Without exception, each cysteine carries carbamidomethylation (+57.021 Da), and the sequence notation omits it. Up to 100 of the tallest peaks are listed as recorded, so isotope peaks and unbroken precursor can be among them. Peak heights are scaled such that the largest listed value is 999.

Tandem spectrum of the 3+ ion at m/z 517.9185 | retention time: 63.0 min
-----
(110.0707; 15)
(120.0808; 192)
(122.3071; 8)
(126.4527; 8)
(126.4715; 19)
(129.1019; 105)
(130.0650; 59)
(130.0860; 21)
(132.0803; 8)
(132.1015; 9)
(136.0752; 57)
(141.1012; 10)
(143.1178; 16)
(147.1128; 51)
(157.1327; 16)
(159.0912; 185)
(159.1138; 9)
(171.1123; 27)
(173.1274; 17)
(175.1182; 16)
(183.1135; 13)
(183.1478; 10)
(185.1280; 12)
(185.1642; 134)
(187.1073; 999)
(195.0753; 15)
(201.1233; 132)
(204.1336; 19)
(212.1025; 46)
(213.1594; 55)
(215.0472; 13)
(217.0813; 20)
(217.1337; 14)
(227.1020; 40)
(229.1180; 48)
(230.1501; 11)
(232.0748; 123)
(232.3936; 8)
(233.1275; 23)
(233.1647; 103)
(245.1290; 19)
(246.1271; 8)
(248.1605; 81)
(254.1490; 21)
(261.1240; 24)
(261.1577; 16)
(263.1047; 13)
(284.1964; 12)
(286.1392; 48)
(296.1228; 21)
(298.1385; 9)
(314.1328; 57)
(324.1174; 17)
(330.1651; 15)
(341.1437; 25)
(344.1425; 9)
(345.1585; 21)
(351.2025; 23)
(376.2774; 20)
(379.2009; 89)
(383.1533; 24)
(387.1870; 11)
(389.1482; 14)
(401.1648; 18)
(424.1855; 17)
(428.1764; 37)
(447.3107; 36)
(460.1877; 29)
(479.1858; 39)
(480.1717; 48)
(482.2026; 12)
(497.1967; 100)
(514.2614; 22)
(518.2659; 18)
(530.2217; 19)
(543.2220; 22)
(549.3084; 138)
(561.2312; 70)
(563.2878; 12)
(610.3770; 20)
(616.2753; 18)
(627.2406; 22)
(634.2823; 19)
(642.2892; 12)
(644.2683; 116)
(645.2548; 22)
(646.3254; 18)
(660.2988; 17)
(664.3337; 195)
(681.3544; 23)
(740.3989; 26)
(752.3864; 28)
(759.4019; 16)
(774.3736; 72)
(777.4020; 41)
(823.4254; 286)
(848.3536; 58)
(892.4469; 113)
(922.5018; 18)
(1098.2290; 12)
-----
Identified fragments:
147.1128,y1 +K
248.1605,y2 +T
379.2009,y3 +M
549.3084,y5 +GI
664.3337,y6 +D
892.4469,y8 +DI
232.0748,b2 +AC
345.1585,b3 +I
460.1877,b4 +D
561.2312,b5 +T
660.2988,b6 +V
129.1019,y1-H2O
130.0860,y1-NH3
230.1501,y2-H2O
646.3254,y6-H2O
759.4019,y7-H2O
543.2220,b5-H2O
642.2892,b6-H2O
286.1392,int. IDG
330.1651,int. IDT
344.1425,int. DID
389.1482,int. CID
401.1648,int. DIDG
Suggested sequence: ACIDTVDIDGIMTK
Confidence: 99%
Alternatives: -
PTMs: only the fixed ones | Calculated monoisotopic mass: 1550.7320 Da | Backbone bonds with an ion: 10 of 13 | Protein: Isocitrate dehydrogenase [NADP] (SMACR_06282, A0A8S8ZWI8) | Protein's organism: Sordaria macrospora

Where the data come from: The sample material stems from Sordaria macrospora. Cleavage enzyme: trypsin.